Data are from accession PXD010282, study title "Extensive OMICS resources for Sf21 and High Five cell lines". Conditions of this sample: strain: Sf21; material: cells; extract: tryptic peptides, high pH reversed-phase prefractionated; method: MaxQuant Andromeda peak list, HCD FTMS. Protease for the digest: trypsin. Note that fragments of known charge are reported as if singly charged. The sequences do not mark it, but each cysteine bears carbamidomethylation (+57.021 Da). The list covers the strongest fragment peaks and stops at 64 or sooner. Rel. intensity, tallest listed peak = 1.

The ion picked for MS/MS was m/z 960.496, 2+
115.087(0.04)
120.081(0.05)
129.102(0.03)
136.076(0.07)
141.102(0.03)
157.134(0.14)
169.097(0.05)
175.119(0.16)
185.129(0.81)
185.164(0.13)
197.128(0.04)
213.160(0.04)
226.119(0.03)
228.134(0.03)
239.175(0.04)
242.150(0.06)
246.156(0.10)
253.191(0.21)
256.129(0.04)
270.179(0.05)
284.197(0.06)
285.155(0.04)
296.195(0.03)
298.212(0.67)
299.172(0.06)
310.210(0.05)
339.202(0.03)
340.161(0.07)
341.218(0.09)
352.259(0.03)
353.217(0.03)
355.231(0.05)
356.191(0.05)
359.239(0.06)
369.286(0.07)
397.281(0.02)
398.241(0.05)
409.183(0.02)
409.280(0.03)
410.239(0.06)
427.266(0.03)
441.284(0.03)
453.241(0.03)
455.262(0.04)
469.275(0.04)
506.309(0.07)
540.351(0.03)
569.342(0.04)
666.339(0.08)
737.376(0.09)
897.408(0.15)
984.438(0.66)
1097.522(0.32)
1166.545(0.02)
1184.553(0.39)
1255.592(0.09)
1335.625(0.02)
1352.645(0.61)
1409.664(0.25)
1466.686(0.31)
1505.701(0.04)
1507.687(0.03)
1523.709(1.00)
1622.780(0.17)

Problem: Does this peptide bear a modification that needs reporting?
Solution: No, there is none to report.

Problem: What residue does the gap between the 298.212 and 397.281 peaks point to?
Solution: Gap: 99.069 | Match: valine (V) | Residue mass: 99.068

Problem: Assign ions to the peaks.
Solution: [(175.119, "y1"), (246.156, "y2"), (359.239, "y3"), (506.309, "y4"), (666.339, "y5"), (737.376, "y6"), (897.408, "y7"), (984.438, "y8"), (1097.522, "y9"), (1184.553, "y10"), (1255.592, "y11"), (1352.645, "y12"), (1409.664, "y13"), (1466.686, "y14"), (1523.709, "y15"), (1622.780, "y16"), (185.129, "b2"), (298.212, "b3"), (397.281, "b4"), (1166.545, "y10-H2O"), (1335.625, "y12-NH3"), (1505.701, "y15-H2O"), (157.134, "a2"), (369.286, "a4"), (141.102, "internal PA-CO"), (169.097, "internal PA"), (185.164, "internal LV-CO"), (213.160, "internal LV"), (226.119, "internal GPA"), (256.129, "internal PAS"), (270.179, "internal LVG"), (284.197, "internal ALV"), (341.218, "internal ALVG"), (120.081, "imm F")]

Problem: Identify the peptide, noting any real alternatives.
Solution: IALVGGGPASISCACFLAR (firm)

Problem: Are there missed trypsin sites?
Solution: The peptide contains none.